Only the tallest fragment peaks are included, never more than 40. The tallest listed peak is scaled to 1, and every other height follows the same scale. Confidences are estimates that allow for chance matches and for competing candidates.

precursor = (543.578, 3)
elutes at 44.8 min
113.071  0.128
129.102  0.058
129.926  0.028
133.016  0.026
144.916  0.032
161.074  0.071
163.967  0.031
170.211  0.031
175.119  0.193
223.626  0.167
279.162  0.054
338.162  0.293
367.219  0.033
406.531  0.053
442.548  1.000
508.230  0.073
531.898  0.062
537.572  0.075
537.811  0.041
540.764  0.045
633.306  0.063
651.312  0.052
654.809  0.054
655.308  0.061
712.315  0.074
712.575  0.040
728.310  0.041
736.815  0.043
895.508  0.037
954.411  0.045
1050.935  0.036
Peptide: GMDGPRGPGEGGDRDR [0.90]
Chemical formula: C62H101N25O25S | Theoretical neutral mass: 1627.7121 Da | Intensity explained: 69% | Cleavages seen: 5 of 15 | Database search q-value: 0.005
Labelled peaks: 442.548 is y13+++, 338.162 is y6++, 175.119 is y1, 223.626 is y3++, 537.572 is p-H2O+++, 712.315 is y14-NH3++, 508.230 is y10++, 161.074 is a2, 655.308 is y13-NH3++ iso1, 654.809 is y13-NH3++, 954.411 is b10

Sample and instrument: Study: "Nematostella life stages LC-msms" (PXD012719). Origin (species): Nematostella vectensis. Enzyme used for proteolysis: trypsin. Fragmentation was carried out by HCD, with Q Exactive as the instrument.